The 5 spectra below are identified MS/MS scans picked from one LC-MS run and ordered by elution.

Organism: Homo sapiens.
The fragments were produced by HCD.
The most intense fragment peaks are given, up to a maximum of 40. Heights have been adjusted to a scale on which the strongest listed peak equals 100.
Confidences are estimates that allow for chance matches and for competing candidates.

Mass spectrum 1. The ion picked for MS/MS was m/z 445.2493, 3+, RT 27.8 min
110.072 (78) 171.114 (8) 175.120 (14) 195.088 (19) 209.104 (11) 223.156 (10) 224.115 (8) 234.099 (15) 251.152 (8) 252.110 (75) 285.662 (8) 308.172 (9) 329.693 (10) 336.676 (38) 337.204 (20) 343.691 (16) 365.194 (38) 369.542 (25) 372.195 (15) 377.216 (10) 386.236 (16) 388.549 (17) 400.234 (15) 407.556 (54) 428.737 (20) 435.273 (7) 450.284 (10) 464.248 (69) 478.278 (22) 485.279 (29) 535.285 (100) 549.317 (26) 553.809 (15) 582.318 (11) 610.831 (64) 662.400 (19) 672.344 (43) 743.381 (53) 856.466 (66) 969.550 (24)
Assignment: IGGHILAHASTTR, probability 0.99
Modified residues: none | Measured neutral mass: 1332.726 Da
Ion assignments:
110.072 (78)(Imm-H) 171.114 (8)(b2) 175.120 (14)(y1) 195.088 (19)(GH internal) 209.104 (11)(AH internal) 223.156 (10)(HI-CO internal) 224.115 (8)(y4-NH3(2+)) 234.099 (15)(unknown) 251.152 (8)(HI internal) 252.110 (75)(GGH internal) 285.662 (8)(unknown) 308.172 (9)(GHI internal) 329.693 (10)(unknown) 336.676 (38)(y6(2+)) 337.204 (20)(unknown) 343.691 (16)(unknown) 365.194 (38)(b4) 369.542 (25)(y10(3+)) 372.195 (15)(y7(2+)) 377.216 (10)(y3) 386.236 (16)(unknown) 388.549 (17)(y11(3+)) 400.234 (15)(b8(2+)) 407.556 (54)(y12(3+)) 428.737 (20)(y8(2+)) 435.273 (7)(HILA internal) 450.284 (10)(a5) 464.248 (69)(y4) 478.278 (22)(b5) 485.279 (29)(y9(2+)) 535.285 (100)(y5) 549.317 (26)(unknown) 553.809 (15)(y10(2+)) 582.318 (11)(y11(2+)) 610.831 (64)(y12(2+)) 662.400 (19)(b7) 672.344 (43)(y6) 743.381 (53)(y7) 856.466 (66)(y8) 969.550 (24)(y9)

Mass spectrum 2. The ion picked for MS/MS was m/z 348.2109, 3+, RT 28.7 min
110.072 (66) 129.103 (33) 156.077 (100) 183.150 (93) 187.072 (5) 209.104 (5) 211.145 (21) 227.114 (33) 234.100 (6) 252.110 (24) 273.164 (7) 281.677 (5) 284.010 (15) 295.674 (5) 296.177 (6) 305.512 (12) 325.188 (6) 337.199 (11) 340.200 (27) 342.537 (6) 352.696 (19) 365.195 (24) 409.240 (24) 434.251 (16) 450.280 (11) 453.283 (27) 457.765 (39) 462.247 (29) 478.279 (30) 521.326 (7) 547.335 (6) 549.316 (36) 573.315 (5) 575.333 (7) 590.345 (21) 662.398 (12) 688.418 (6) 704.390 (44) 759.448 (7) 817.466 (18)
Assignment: KPIGGHILAH, probability 0.99
Modified residues: none | Measured neutral mass: 1041.611 Da
Ion assignments:
110.072 (66)(Imm-H) 129.103 (33)(unknown) 156.077 (100)(y1) 183.150 (93)(PI-CO internal) 187.072 (5)(unknown) 209.104 (5)(y2-H2O) 211.145 (21)(PI internal) 227.114 (33)(y2) 234.100 (6)(unknown) 252.110 (24)(GGH internal) 273.164 (7)(y8(3+)) 281.677 (5)(unknown) 284.010 (15)(unknown) 295.674 (5)(b6(2+)) 296.177 (6)(unknown) 305.512 (12)(y9(3+)) 325.188 (6)(PIGG internal) 337.199 (11)(unknown) 340.200 (27)(y3) 342.537 (6)(precursor-NH3(3+)) 352.696 (19)(y7(2+)) 365.195 (24)(IGGH internal) 409.240 (24)(y8(2+)) 434.251 (16)(unknown) 450.280 (11)(unknown) 453.283 (27)(b5) 457.765 (39)(y9(2+)) 462.247 (29)(PIGGH internal) 478.279 (30)(unknown) 521.326 (7)(unknown) 547.335 (6)(unknown) 549.316 (36)(unknown) 573.315 (5)(b6-NH3) 575.333 (7)(PIGGHI internal) 590.345 (21)(b6) 662.398 (12)(unknown) 688.418 (6)(unknown) 704.390 (44)(y7) 759.448 (7)(unknown) 817.466 (18)(y8)

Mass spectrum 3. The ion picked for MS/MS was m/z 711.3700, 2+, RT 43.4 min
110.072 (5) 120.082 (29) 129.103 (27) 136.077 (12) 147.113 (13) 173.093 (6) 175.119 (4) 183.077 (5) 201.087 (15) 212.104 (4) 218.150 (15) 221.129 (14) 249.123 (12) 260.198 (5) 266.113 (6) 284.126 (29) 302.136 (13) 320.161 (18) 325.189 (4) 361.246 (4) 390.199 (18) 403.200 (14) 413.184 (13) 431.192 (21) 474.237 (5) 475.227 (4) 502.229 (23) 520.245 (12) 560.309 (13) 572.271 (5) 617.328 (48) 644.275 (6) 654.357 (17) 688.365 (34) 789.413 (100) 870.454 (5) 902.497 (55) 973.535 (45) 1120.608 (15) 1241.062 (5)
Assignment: EATFAITAGGIGDAK, probability 0.99
Modified residues: none | Measured neutral mass: 1420.725 Da
Ion assignments:
110.072 (5)(unknown) 120.082 (29)(Imm-F) 129.103 (27)(y1-H2O) 136.077 (12)(unknown) 147.113 (13)(y1) 173.093 (6)(a2) 175.119 (4)(unknown) 183.077 (5)(b2-H2O) 201.087 (15)(b2) 212.104 (4)(unknown) 218.150 (15)(y2) 221.129 (14)(TF-CO internal) 249.123 (12)(TF internal) 260.198 (5)(unknown) 266.113 (6)(unknown) 284.126 (29)(b3-H2O) 302.136 (13)(b3) 320.161 (18)(ATF internal) 325.189 (4)(unknown) 361.246 (4)(unknown) 390.199 (18)(y4) 403.200 (14)(unknown) 413.184 (13)(unknown) 431.192 (21)(b4-H2O) 474.237 (5)(unknown) 475.227 (4)(unknown) 502.229 (23)(b5-H2O) 520.245 (12)(b5) 560.309 (13)(y6) 572.271 (5)(unknown) 617.328 (48)(y7) 644.275 (6)(unknown) 654.357 (17)(unknown) 688.365 (34)(y8) 789.413 (100)(y9) 870.454 (5)(unknown) 902.497 (55)(y10) 973.535 (45)(y11) 1120.608 (15)(y12) 1241.062 (5)(unknown)

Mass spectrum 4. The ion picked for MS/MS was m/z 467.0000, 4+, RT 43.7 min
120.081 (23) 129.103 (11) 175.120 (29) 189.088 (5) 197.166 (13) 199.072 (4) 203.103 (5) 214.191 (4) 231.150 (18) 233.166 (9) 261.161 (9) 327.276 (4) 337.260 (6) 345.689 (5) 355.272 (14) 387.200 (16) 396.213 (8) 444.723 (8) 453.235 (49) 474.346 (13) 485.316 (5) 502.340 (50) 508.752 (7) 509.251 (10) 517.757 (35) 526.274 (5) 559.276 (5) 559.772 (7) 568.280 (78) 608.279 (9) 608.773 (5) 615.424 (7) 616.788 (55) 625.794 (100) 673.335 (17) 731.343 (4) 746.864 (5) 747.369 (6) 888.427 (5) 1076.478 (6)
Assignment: KIIFIDTENTFRPDR, probability 0.90
Modified residues: none | Measured neutral mass: 1863.971 Da
Ion assignments:
120.081 (23)(Imm-F) 129.103 (11)(unknown) 175.120 (29)(y1) 189.088 (5)(unknown) 197.166 (13)(unknown) 199.072 (4)(unknown) 203.103 (5)(unknown) 214.191 (4)(a2) 231.150 (18)(unknown) 233.166 (9)(IF-CO internal) 261.161 (9)(IF internal) 327.276 (4)(a3) 337.260 (6)(b3-H2O) 345.689 (5)(y5(2+)) 355.272 (14)(b3) 387.200 (16)(y3) 396.213 (8)(y6(2+)) 444.723 (8)(y7-NH3(2+)) 453.235 (49)(y7(2+)) 474.346 (13)(a4) 485.316 (5)(b4-NH3) 502.340 (50)(b4) 508.752 (7)(y8-H2O(2+)) 509.251 (10)(unknown) 517.757 (35)(y8(2+)) 526.274 (5)(y4-NH3) 559.276 (5)(y9-H2O(2+)) 559.772 (7)(y9-NH3(2+)) 568.280 (78)(y9(2+)) 608.279 (9)(unknown) 608.773 (5)(unknown) 615.424 (7)(b5) 616.788 (55)(y10-H2O(2+)) 625.794 (100)(y10(2+)) 673.335 (17)(unknown) 731.343 (4)(unknown) 746.864 (5)(y12-H2O(2+)) 747.369 (6)(y12-H2O(2+) M+1) 888.427 (5)(y7-NH3) 1076.478 (6)(unknown)

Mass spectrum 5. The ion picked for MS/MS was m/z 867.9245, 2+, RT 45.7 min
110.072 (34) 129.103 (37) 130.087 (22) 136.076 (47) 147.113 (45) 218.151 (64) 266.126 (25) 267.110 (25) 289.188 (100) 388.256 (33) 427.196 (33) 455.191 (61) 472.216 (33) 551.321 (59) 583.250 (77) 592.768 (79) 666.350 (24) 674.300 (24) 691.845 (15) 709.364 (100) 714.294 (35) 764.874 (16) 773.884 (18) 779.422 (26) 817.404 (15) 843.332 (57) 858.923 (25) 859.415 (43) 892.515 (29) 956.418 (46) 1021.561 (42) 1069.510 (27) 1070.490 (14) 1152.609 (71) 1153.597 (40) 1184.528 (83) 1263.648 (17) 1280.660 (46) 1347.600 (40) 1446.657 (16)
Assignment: TSEHQMELLDYVAAK, probability 0.99
Modified residues: none | Measured neutral mass: 1733.834 Da
Ion assignments:
110.072 (34)(Imm-H) 129.103 (37)(y1-H2O) 130.087 (22)(y1-NH3) 136.076 (47)(Imm-Y) 147.113 (45)(y1) 218.151 (64)(y2) 266.126 (25)(HQ internal) 267.110 (25)(EH internal) 289.188 (100)(y3) 388.256 (33)(y4) 427.196 (33)(a4) 455.191 (61)(b4) 472.216 (33)(unknown) 551.321 (59)(y5) 583.250 (77)(b5) 592.768 (79)(b10(2+)) 666.350 (24)(y6) 674.300 (24)(b11(2+)) 691.845 (15)(unknown) 709.364 (100)(y12(2+)) 714.294 (35)(b6) 764.874 (16)(y13-H2O(2+)) 773.884 (18)(y13(2+)) 779.422 (26)(unknown) 817.404 (15)(y14(2+)) 843.332 (57)(b7) 858.923 (25)(precursor-H2O(2+)) 859.415 (43)(precursor-NH3(2+)) 892.515 (29)(y8) 956.418 (46)(b8) 1021.561 (42)(y9) 1069.510 (27)(b9) 1070.490 (14)(unknown) 1152.609 (71)(y10) 1153.597 (40)(unknown) 1184.528 (83)(b10) 1263.648 (17)(unknown) 1280.660 (46)(y11) 1347.600 (40)(b11) 1446.657 (16)(b12)